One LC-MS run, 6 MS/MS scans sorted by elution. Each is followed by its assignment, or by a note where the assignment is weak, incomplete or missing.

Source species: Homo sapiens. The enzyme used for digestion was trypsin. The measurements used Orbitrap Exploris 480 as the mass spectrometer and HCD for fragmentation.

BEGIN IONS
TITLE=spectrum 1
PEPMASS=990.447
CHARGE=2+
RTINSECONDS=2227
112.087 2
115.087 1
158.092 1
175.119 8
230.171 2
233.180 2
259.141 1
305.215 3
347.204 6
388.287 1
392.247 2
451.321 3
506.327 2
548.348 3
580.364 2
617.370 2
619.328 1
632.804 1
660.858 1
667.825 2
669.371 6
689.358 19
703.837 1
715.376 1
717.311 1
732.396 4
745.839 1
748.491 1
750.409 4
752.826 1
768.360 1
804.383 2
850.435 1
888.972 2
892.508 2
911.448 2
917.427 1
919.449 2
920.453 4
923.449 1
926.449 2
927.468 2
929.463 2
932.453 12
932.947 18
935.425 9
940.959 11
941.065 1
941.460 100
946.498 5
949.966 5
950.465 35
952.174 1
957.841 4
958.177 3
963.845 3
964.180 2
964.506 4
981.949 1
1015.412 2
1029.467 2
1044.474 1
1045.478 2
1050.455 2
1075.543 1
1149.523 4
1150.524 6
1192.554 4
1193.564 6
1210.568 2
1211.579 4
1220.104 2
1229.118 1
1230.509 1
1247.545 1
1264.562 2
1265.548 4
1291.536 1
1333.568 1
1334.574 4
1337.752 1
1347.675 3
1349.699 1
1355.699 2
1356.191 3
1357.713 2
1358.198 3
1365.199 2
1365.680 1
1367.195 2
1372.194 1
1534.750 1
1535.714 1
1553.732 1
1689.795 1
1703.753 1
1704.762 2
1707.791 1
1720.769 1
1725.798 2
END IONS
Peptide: [TMTpro]-SRS[Phospho]DVDMDAAAEATR as its M+1 isotope [99%]
Calculated mass: 1977.8788 Da | Share of listed intensity explained: 51% | Taxon: Homo sapiens | Measured neutral mass: 1978.879 Da (M+1 peak)
Explained peaks:
* 112.087 = imm R-NH3
* 158.092 = y1-NH3
* 175.119 = y1
* 259.141 = y2-NH3
* 305.215 = cleaved tag
* 347.204 = y3
* 392.247 = b1
* 548.348 = b2
* 617.370 = b3-H3PO4
* 667.825 = b10-H3PO4++
* 689.358 = y7
* 732.396 = b4-H3PO4
* 804.383 = y8
* 935.425 = y9
* 940.959 = p-H3PO4++
* 941.460 = p-H3PO4++ isotope
* 946.498 = b6-H3PO4
* 1044.474 = b6
* 1045.478 = b6 isotope
* 1050.455 = y10
* 1149.523 = y11
* 1150.524 = y11 isotope
* 1192.554 = b8-H3PO4
* 1193.564 = b8-H3PO4 isotope
* 1333.568 = y13-H3PO4
* 1334.574 = y13-H3PO4 isotope

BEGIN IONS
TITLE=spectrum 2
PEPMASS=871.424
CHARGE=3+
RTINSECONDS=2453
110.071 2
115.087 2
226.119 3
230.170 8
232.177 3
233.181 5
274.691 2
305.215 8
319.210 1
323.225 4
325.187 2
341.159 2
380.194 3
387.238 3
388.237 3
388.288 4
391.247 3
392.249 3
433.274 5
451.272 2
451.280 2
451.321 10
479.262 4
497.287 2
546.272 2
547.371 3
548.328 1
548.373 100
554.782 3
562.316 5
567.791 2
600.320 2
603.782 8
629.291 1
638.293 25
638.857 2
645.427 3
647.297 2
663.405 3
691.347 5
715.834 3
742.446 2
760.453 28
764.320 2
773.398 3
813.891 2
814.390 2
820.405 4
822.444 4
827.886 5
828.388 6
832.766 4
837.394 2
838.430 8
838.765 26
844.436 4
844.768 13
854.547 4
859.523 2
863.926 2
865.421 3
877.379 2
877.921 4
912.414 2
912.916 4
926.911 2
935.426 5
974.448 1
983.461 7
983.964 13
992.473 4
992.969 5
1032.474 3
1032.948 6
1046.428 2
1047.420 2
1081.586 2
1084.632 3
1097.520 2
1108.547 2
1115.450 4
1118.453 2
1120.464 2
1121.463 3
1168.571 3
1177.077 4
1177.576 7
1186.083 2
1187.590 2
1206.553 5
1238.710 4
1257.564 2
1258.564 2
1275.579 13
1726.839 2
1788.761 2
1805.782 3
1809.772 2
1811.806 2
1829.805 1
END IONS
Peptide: [TMTpro]-QEEEDRDS[Phospho]PGPQVPDPK[TMTpro] as its M+1 isotope [99%]
Calculated mass: 2610.2460 Da | Share of listed intensity explained: 61% | Taxon: Homo sapiens | Measured neutral mass: 2611.250 Da (M+1 peak)
Explained peaks:
* 226.119 = PQ internal
* 274.691 = y2++
* 305.215 = cleaved tag
* 325.187 = PQV internal
* 380.194 = PGPQ internal
* 433.274 = b1
* 451.321 = y1
* 479.262 = PGPQV internal
* 546.272 = b6++
* 548.373 = y2
* 562.316 = b2
* 603.782 = b7++
* 638.293 = b8-H3PO4++
* 663.405 = y3
* 742.446 = y4-H2O
* 760.453 = y4
* 764.320 = b10++
* 820.405 = b4
* 827.886 = b12-H3PO4++
* 828.388 = b12-H3PO4++ isotope
* 838.430 = p-H3PO4+++
* 838.765 = p-H3PO4+++ isotope
* 859.523 = y5
* 865.421 = p-NH3+++
* 935.426 = b5
* 983.461 = b15-H3PO4++
* 983.964 = b15-H3PO4++ isotope
* 1084.632 = y7
* 1206.553 = b7
* 1238.710 = y9
* 1275.579 = b8-H3PO4

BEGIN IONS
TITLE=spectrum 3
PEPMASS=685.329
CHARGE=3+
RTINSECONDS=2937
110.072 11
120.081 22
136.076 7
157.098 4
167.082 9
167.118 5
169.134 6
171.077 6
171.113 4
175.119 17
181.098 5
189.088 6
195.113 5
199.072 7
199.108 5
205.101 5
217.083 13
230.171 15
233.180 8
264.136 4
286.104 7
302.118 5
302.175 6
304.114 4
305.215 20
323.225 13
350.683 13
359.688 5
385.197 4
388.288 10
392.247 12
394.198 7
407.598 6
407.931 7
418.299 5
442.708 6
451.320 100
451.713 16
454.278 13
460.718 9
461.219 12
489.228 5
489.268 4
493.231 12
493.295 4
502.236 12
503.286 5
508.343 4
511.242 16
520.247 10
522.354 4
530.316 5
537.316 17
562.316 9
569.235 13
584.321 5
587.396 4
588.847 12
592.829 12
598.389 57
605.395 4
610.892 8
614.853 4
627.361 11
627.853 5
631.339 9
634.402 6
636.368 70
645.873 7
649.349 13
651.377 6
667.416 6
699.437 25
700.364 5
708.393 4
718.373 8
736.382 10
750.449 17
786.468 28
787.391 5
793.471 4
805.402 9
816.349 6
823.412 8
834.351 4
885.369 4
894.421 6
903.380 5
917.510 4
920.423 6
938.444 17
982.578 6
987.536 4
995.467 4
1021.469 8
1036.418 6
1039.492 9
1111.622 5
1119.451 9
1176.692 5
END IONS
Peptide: [TMTpro]-STS[Phospho]SSSDTMSTFK[TMTpro] [80%]; else [TMTpro]-STSS[Phospho]SSDTMSTFK[TMTpro] [10%]
The peaks do not settle the modification site.
Taxon: Homo sapiens | Measured neutral mass: 2052.965 Da
Explained peaks, assuming the first:
* 120.081 = imm F
* 286.104 = SDT-H2O internal
* 304.114 = SDT internal
* 305.215 = cleaved tag
* 392.247 = b1
* 451.320 = y1
* 493.295 = b2
* 562.316 = b3-H3PO4
* 598.389 = y2
* 649.349 = b4-H3PO4
* 699.437 = y3
* 736.382 = b5-H3PO4
* 786.468 = y4
* 816.349 = b5-H2O
* 823.412 = b6-H3PO4
* 834.351 = b5
* 903.380 = b6-H2O
* 917.510 = y5
* 938.444 = b7-H3PO4
* 1036.418 = b7
* 1039.492 = b8-H3PO4
* 1119.451 = b8-H2O

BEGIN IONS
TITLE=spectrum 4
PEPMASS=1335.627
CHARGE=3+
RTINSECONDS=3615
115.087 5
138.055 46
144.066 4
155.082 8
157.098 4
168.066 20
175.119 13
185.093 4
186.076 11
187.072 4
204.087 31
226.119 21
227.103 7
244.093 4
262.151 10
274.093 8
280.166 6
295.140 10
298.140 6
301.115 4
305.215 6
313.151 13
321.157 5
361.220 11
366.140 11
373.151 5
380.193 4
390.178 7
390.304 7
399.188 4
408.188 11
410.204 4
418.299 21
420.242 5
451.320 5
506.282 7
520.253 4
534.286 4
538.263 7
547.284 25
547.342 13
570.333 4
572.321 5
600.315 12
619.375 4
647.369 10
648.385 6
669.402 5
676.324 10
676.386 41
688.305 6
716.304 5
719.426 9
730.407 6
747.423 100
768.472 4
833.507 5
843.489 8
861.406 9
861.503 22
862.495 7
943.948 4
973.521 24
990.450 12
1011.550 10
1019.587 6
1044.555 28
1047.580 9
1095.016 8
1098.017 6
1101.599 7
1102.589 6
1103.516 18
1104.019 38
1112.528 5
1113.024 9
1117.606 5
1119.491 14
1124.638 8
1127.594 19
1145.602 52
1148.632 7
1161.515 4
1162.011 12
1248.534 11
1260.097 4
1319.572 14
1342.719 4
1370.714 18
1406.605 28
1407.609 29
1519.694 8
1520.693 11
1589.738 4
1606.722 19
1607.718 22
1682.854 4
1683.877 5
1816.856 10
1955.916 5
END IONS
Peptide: [TMTpro]-IEEAPEATPQPSQPGPSS[Phospho]PISLSAEEENAEGEVSR as its M+1 isotope [80%]; else [TMTpro]-IEEAPEATPQPSQPGPS[Phospho]SPISLSAEEENAEGEVSR as its M+1 isotope [20%]
The peaks do not settle the modification site.
Taxon: Homo sapiens | Measured neutral mass: 4003.859 Da (M+1 peak)
Explained peaks, assuming the first:
* 155.082 = PG internal
* 157.098 = PS-CO internal
* 175.119 = y1
* 185.093 = PS internal
* 187.072 = EG internal
* 226.119 = PQ internal
* 227.103 = PE internal
* 244.093 = EN internal
* 262.151 = y2
* 295.140 = QPS-H2O internal
* 298.140 = EAP internal
* 305.215 = cleaved tag
* 313.151 = QPS internal
* 361.220 = y3
* 380.193 = QPGP internal
* 390.304 = a1
* 399.188 = PEAT internal
* 410.204 = PQPS internal
* 418.299 = b1
* 538.263 = PQPSQ internal
* 547.284 = y5
* 547.342 = b2
* 648.385 = a3
* 676.324 = y6
* 676.386 = b3
* 719.426 = a4
* 747.423 = b4
* 861.406 = y8
* 973.521 = b6
* 990.450 = y9
* 1044.555 = b7
* 1112.528 = y22-H3PO4++
* 1113.024 = y22-H3PO4++ isotope
* 1117.606 = a8
* 1119.491 = y10
* 1127.594 = b8-H2O
* 1145.602 = b8
* 1161.515 = y22++
* 1162.011 = y22++ isotope
* 1248.534 = y11
* 1319.572 = y12
* 1342.719 = a10
* 1370.714 = b10
* 1406.605 = y13
* 1407.609 = y13 isotope
* 1519.694 = y14
* 1520.693 = y14 isotope
* 1606.722 = y15
* 1607.718 = y15 isotope
* 1682.854 = b13
* 1816.856 = y17

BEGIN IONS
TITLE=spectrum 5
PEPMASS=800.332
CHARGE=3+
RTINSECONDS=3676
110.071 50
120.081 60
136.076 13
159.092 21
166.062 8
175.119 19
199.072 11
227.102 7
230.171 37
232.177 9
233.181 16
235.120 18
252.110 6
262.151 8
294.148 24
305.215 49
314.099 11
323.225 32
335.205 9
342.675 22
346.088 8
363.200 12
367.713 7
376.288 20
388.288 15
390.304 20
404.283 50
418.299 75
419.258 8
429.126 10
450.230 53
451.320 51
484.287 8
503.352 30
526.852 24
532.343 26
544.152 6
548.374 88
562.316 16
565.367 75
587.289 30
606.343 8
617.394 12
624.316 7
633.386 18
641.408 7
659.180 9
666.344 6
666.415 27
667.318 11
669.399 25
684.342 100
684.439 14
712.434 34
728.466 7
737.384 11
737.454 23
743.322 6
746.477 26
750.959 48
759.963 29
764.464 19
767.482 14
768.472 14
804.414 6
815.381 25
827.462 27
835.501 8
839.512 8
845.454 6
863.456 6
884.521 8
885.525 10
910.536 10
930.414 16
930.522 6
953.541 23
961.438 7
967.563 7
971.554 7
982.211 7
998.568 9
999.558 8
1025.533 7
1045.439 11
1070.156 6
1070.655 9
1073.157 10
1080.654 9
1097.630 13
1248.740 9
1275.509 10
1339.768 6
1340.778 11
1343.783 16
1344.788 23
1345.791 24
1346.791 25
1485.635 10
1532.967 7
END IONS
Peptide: [TMTpro]-IFFDT[Phospho]DDDDDMPHSTSR as its M+1 isotope [99%]
Calculated mass: 2396.9793 Da | Share of listed intensity explained: 39% | Taxon: Homo sapiens | Measured neutral mass: 2397.974 Da (M+1 peak)
Explained peaks:
* 110.071 = imm H
* 120.081 = imm F
* 175.119 = y1
* 262.151 = y2
* 294.148 = y5++
* 305.215 = cleaved tag
* 342.675 = y6++
* 346.088 = DDD internal
* 363.200 = y3
* 390.304 = a1
* 418.299 = b1
* 450.230 = y4
* 565.367 = b2
* 587.289 = y5
* 667.318 = y6-NH3
* 684.342 = y6
* 684.439 = a3
* 712.434 = b3
* 815.381 = y7
* 827.462 = b4
* 930.414 = y8
* 1025.533 = b6-H3PO4
* 1045.439 = y9
* 1485.635 = b10-H3PO4

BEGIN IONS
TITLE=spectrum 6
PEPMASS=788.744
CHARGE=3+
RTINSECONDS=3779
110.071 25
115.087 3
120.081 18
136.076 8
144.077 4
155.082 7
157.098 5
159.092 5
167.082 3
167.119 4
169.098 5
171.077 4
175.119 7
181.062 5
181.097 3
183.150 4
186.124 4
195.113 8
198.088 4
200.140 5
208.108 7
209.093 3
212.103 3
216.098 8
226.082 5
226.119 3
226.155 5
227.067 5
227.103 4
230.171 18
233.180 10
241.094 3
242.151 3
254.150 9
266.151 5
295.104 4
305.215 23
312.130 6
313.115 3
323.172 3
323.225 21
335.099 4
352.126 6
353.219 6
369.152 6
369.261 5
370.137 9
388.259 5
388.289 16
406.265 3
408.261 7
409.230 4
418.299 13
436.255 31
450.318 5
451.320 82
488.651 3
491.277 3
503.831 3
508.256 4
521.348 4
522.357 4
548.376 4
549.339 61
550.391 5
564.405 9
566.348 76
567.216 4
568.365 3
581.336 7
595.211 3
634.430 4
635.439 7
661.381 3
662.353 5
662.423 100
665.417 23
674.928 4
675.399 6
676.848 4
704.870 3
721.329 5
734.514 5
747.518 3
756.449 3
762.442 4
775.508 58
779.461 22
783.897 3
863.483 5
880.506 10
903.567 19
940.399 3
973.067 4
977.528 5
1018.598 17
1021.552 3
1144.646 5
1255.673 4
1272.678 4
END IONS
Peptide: [TMTpro]-MILIQDGS[Phospho]QNTNVDK[TMTpro] [99%]
Calculated mass: 2363.2053 Da | Share of listed intensity explained: 56% | Taxon: Homo sapiens | Measured neutral mass: 2363.210 Da
Explained peaks:
* 198.088 = NT-H2O internal
* 216.098 = NT internal
* 242.151 = IQ internal
* 305.215 = cleaved tag
* 408.261 = a1
* 436.255 = b1
* 451.320 = y1
* 521.348 = a2
* 549.339 = b2
* 566.348 = y2
* 634.430 = a3
* 662.423 = b3
* 665.417 = y3
* 747.518 = a4
* 775.508 = b4
* 779.461 = y4
* 863.483 = y5-NH3
* 880.506 = y5
* 903.567 = b5
* 977.528 = y6-NH3
* 1018.598 = b6
* 1144.646 = b8-H3PO4